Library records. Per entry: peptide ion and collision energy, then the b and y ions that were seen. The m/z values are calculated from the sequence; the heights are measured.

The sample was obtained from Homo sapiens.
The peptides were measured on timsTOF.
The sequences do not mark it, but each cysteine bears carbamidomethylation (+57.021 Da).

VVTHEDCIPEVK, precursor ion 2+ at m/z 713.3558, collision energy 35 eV
• 437.251, 79 b4
• 472.277, 96 y4
• 566.293, 99 b5
• 585.361, 61 y5
• 681.320, 62 b6
• 745.391, 100 y6
• 841.351, 61 b7
• 860.418, 51 y7
• 954.435, 66 b8
• 989.461, 32 y8
• 1051.488, 54 b9
• 1180.530, 72 b10
• 1227.567, 52 y10
• 1279.599, 38 b11

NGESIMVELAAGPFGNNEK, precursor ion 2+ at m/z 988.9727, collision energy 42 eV
• 276.155, 93 y2
• 388.146, 60 b4
• 501.230, 73 b5
• 504.241, 55 y4
• 561.263, 57 y5
• 632.271, 74 b6
• 708.331, 69 y6
• 731.339, 38 b7
• 805.384, 69 y7
• 860.382, 80 b8
• 862.405, 63 y8
• 933.442, 100 y9
• 973.466, 62 b9
• 1004.480, 55 y10
• 1044.503, 50 b10
• 1115.540, 46 b11
• 1117.564, 26 y11
• 1172.562, 60 b12
• 1246.606, 54 y12
• 1476.715, 27 y14
• 1676.831, 48 y16

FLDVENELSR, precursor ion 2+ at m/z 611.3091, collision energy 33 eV
• 261.160, 36 b2
• 262.151, 39 y2
• 375.235, 19 y3
• 376.187, 62 b3
• 475.255, 24 b4
• 504.278, 34 y4
• 604.298, 28 b5
• 618.321, 12 y5
• 747.363, 84 y6
• 846.432, 44 y7
• 961.458, 100 y8
• 1074.543, 20 y9

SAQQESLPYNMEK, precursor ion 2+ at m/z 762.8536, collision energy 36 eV
• 287.135, 41 b3
• 407.196, 18 y3
• 415.194, 63 b4
• 521.239, 37 y4
• 544.236, 36 b5
• 631.268, 24 b6
• 684.302, 43 y5
• 744.352, 40 b7
• 781.355, 100 y6
• 894.439, 10 y7
• 981.471, 46 y8
• 1004.468, 20 b9
• 1110.514, 57 y9
• 1238.572, 30 y10
• 1249.552, 22 b11

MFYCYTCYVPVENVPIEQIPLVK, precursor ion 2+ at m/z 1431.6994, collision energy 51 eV
• 246.181, 37 y2
• 456.318, 98 y4
• 569.402, 37 y5
• 697.461, 85 y6
• 826.503, 100 y7
• 866.321, 29 b6
• 1036.640, 44 y9
• 1189.415, 39 b8
• 1288.484, 42 b9
• 1574.915, 76 y14
• 1673.984, 73 y15

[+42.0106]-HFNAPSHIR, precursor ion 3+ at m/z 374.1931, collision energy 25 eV
• 288.203, 37 y2
• 327.145, 75 b2
• 340.696, 83 y6 2+
• 425.262, 40 y3
• 441.188, 69 b3
• 512.225, 57 b4
• 512.294, 59 y4
• 609.278, 47 b5
• 609.347, 100 y5
• 680.384, 33 y6
• 794.427, 23 y7

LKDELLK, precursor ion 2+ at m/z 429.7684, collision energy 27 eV
• 242.186, 17 b2
• 260.197, 15 y2
• 357.213, 19 b3
• 373.281, 11 y3
• 486.256, 23 b4
• 502.324, 11 y4
• 599.340, 15 b5
• 617.350, 100 y5
• 712.424, 15 b6
• 745.445, 82 y6

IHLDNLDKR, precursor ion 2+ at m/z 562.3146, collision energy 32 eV
• 251.150, 56 b2
• 303.214, 16 y2
• 364.234, 32 b3
• 418.241, 31 y3
• 479.261, 14 b4
• 593.304, 14 b5
• 645.368, 29 y5
• 706.388, 13 b6
• 760.395, 75 y6
• 821.415, 24 b7
• 873.479, 100 y7
• 949.510, 19 b8

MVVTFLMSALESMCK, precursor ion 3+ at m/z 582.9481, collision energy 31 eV
• 231.116, 16 b2
• 307.143, 77 y2
• 438.184, 35 y3
• 525.216, 26 y4
• 578.301, 32 b5
• 654.259, 90 y5
• 691.385, 100 b6
• 767.343, 56 y6
• 822.425, 59 b7
• 838.380, 34 y7
• 925.412, 32 y8
• 1056.452, 29 y9

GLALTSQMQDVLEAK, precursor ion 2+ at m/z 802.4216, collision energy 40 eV
• 242.150, 100 b3
• 347.193, 64 y3
• 355.234, 86 b4
• 456.282, 71 b5
• 460.277, 90 y4
• 559.345, 82 y5
• 671.372, 59 b7
• 674.372, 73 y6
• 802.413, 58 b8
• 802.430, 44 y7
• 930.471, 60 b9
• 933.471, 66 y8
• 1061.530, 35 y9
• 1144.567, 47 b11
• 1148.562, 75 y10
• 1249.609, 64 y11
• 1257.651, 56 b12
• 1362.693, 60 y12
• 1386.693, 61 b13
• 1433.730, 55 y13
• 1457.730, 52 b14

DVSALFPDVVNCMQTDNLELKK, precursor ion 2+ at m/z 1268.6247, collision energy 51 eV
• 373.172, 65 b4
• 486.256, 86 b5
• 845.404, 96 b8
• 944.472, 49 b9
• 960.536, 56 y8
• 1379.666, 100 y11

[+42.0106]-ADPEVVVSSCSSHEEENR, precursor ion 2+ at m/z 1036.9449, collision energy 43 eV
• 455.177, 83 b4
• 554.246, 64 b5
• 752.383, 100 b7
• 1234.475, 55 y10
• 1321.507, 55 y11

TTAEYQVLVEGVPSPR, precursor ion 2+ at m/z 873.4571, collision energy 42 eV
• 456.257, 81 y4
• 555.325, 80 y5
• 612.346, 87 y6
• 694.304, 53 b6
• 741.389, 43 y7
• 793.373, 100 b7
• 906.457, 81 b8
• 953.541, 50 y9
• 1005.525, 92 b9
• 1180.668, 76 y11